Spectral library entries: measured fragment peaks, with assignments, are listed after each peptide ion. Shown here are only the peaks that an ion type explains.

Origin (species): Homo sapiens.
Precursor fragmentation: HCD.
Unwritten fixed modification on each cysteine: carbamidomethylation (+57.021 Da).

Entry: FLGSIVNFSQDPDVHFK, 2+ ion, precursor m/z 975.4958
742.388 ... 100 [y6]
1333.617 ... 64 [y11]
1072.507 ... 52 [y9]
1432.686 ... 49 [y12]
431.241 ... 34 [y3]
387.203 ... 32 [b4-H2O]
1219.574 ... 30 [y10]
530.309 ... 28 [y4]
233.165 ... 27 [a2]
261.160 ... 24 [b2]
405.214 ... 22 [b4]
500.288 ... 18 [b5-H2O]
857.416 ... 15 [y7]
490.303 ... 15 [a5]
240.134 ... 15 [int(LGS-H2O)]
294.182 ... 14 [y2]
318.182 ... 13 [b3]
1689.826 ... 13 [y15]
258.145 ... 13 [int(LGS)]
1316.591 ... 11 [y11-NH3]
285.135 ... 11 [int(HF)]
596.284 ... 10 [int(PDVHF)]
985.475 ... 9 [y8]
449.216 ... 9 [int(PDVH)]
1415.668 ... 8 [y12-NH3]
1545.759 ... 8 [y13]
968.448 ... 8 [y8-NH3]
599.357 ... 8 [b6-H2O]
377.219 ... 7 [a4]
357.213 ... 6 [int(GSIV)]
518.299 ... 6 [b5]
724.378 ... 6 [y6-H2O]
967.463 ... 6 [y8-H2O]
901.966 ... 5 [y16++]
Confidence: 0.99

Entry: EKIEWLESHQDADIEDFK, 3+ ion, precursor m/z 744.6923
866.906 ... 100 [y14++]
215.142 ... 72 [int(IE-CO)]
243.137 ... 54 [int(IE)]
294.185 ... 43 [y2]
774.365 ... 35 [y13++ M+1]
773.865 ... 34 [y13++]
159.094 ... 33 [imm W]
931.427 ... 31 [y15++]
717.322 ... 23 [y12++]
652.800 ... 19 [y11++]
129.104 ... 18 [y1-H2O]
120.083 ... 17 [imm F]
147.115 ... 15 [y1]
272.180 ... 15 [int(WL-CO)]
922.426 ... 15 [y15-H2O++]
429.218 ... 15 [int(IEW)]
858.394 ... 15 [y14-NH3++]
952.432 ... 14 [y8]
651.344 ... 13 [y5]
708.318 ... 11 [y12-H2O++]
1080.498 ... 10 [y9]
609.282 ... 10 [y10++]
538.258 ... 10 [y4]
837.411 ... 10 [y7]
409.214 ... 9 [y3]
1304.594 ... 7 [y11]
766.371 ... 7 [y6]
130.088 ... 7 [y1-NH3]
110.073 ... 7 [imm H]
300.177 ... 7 [int(WL)]
1063.481 ... 7 [y9-NH3]
1217.562 ... 6 [y10]
839.408 ... 5 [b14-NH3++]
Confidence: 0.98

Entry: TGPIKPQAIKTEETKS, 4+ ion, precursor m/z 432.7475
393.229 ... 100 [y14++++]
159.077 ... 99 [b2]
616.333 ... 81 [y11++]
131.082 ... 76 [a2]
523.970 ... 70 [y14+++]
393.479 ... 69 [y14++++ M+1]
680.382 ... 39 [y12++]
234.146 ... 25 [y2]
106.051 ... 24 [y1]
453.924 ... 15 [y12+++]
694.329 ... 14 [y6]
297.156 ... 14 [int(PQA)]
822.426 ... 13 [y7]
543.312 ... 13 [y15+++ M+1]
491.621 ... 13 [y13+++]
335.192 ... 12 [y3]
542.980 ... 11 [y15+++]
Confidence: 0.99